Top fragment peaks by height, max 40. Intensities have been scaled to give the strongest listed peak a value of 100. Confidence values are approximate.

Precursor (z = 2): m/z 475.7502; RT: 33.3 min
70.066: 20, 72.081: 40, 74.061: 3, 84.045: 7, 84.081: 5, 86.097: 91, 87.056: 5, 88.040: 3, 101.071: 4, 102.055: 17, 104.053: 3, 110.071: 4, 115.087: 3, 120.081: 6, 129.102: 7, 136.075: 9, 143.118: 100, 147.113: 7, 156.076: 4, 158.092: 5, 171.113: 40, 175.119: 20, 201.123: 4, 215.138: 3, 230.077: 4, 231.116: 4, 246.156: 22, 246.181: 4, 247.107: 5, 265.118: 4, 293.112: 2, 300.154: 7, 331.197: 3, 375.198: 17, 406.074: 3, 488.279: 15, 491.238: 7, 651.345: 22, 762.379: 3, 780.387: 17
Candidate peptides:
  GLEYIEAR [99%]
PTMs: none; Calculated monoisotopic mass: 949.4869 Da; Error: -1.1 ppm; Intensity explained: 72%; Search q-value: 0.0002; Source protein: 1-deoxy-D-xylulose 5-phosphate reductoisomerase (dxr, Q8X8Y1); Protein positions: 229-236; Taxon: Escherichia coli; Neutral mass: 949.486 Da; Residues whose order the peaks leave open: G1-L2
Assignments: {"y1": 175.119, "y2": 246.156, "y3": 375.198, "y4": 488.279, "y5": 651.345, "y6": 780.387, "b2": 171.113, "b3": 300.154, "y1-NH3": 158.092, "y6-H2O": 762.379, "a2": 143.118, "int(EY-CO)": 265.118, "int(EY)": 293.112, "imm E-H2O": 84.045, "imm L/I": 86.097, "imm E": 102.055, "imm Y": 136.075}

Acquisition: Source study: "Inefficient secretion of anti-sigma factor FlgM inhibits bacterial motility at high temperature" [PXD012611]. organism=Escherichia coli. Sample details: run type: fraction series; material: cells; pool: peptides of all growth temperatures (37°C and 42°C); extract: high pH reversed-phase peptide fraction. The protein sample was treated with trypsin for digestion. The spectra were recorded on Q Exactive.